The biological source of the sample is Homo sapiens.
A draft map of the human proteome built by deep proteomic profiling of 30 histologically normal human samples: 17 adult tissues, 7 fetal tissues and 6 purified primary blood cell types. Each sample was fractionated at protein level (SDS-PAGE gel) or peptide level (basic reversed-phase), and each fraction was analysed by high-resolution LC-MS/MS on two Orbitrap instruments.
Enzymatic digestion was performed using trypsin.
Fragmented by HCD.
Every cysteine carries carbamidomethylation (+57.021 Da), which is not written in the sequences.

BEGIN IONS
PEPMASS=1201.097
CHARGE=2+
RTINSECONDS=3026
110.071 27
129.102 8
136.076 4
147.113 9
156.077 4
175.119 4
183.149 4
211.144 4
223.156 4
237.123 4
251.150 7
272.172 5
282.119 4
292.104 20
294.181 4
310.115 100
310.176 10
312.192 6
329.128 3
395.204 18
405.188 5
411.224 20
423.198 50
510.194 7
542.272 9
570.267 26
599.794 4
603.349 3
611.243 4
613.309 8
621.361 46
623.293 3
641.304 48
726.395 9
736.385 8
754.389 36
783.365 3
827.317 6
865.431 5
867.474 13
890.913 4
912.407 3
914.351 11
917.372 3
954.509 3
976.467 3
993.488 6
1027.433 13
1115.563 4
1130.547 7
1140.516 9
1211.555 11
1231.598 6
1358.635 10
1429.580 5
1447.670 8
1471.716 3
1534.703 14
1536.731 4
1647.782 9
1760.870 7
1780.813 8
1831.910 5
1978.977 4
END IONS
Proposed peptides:
1) GDHLFALLSSETHQEDPITYK, probability 0.99
Modified residues: none; Observed mass: 2400.179 Da
Matched peaks: y1+ at 147.113, y2+ at 310.176, y3+ at 411.224, y5+ at 621.361, y6+ at 736.385, y7+ at 865.431, y8+ at 993.488, y9+ at 1130.547, y10+ at 1231.598, y12+ at 1447.670, y13+ at 1534.703, y14+ at 1647.782, y15+ at 1760.870, y16+ at 1831.910, y17+ at 1978.977, b3+ at 310.115, b4+ at 423.198, b5+ at 570.267, b6+ at 641.304, b7+ at 754.389, b8+ at 867.474, b9+ at 954.509, b14+ at 1536.731, b16+ at 1780.813, b16++ at 890.913, y1-H2O+ at 129.102, y5-H2O+ at 603.349, y8-NH3+ at 976.467, b3-H2O+ at 292.104, b4-H2O+ at 405.188, b6-H2O+ at 623.293, a3+ at 282.119, a4+ at 395.204, a5+ at 542.272, a6+ at 613.309, a7+ at 726.395, internal-PI-CO at 183.149, internal-PI at 211.144, internal-HL-CO at 223.156, internal-HL at 251.150, internal-PIT-H2O at 294.181, internal-PIT at 312.192, internal-HQED at 510.194, H immonium at 110.071, Y immonium at 136.076